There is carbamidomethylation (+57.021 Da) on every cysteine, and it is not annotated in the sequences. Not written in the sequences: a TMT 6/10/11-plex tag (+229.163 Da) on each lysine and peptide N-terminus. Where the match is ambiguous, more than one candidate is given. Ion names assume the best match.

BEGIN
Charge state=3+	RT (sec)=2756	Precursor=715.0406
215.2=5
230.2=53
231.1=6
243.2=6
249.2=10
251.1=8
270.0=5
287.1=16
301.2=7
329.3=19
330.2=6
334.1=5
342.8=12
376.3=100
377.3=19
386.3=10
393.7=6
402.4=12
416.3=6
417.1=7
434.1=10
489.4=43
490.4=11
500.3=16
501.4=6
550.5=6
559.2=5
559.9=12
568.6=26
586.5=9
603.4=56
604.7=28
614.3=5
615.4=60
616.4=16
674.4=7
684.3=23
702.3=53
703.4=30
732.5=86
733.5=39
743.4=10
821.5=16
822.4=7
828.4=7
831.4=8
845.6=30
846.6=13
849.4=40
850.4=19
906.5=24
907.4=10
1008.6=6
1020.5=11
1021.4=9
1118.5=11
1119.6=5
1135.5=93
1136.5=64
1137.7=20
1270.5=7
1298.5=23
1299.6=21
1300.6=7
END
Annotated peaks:
376.3,y1+ +K
489.4,y2+ +L
603.4,y3+ +N
732.5,y4+ +E
845.6,y5+ +I
1008.6,y6+ +Y
329.3,b1+ +V
386.3,b2+ +G
500.3,b3+ +N
615.4,b4+ +D
702.3,b5+ +S
849.4,b6+ +F
906.5,b7+ +G
1020.5,b8+ +N
1135.5,b9+ +D
568.6,b9++
1298.5,b10+ +Y
586.5,y3-NH3+
684.3,b5-H2O+
831.4,b6-H2O+
1118.5,b9-NH3+
301.2,a1+
674.4,a5+
821.5,a6+
377.3,y1+ iso1
490.4,y2+ iso1
501.4,b3+ iso1
616.4,b4+ iso1
703.4,b5+ iso1
733.5,y4+ iso1
846.6,y5+ iso1
850.4,b6+ iso1
907.4,b7+ iso1
1119.6,b9-NH3+ iso1
1136.5,b9+ iso1
1299.6,b10+ iso1
Match: VGNDSFGNDYIENLK - 99%
Theoretical neutral mass: 2142.0999 Da
Mass error: +0.0 ppm
Bonds covered: 14 of 14
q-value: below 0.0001
From protein: Ribokinase (Rbks, Q8R1Q9)
Protein positions: 76-90
Neutral mass: 2142.100 Da
Stretches of unproven order: none

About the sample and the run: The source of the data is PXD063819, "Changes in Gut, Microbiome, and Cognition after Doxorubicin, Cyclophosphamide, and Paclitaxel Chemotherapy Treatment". Sample from Mus musculus. For digestion, trypsin was used. The spectra were recorded on Orbitrap Eclipse. Fragment masses are of low resolution, good to about 0.5 m/z.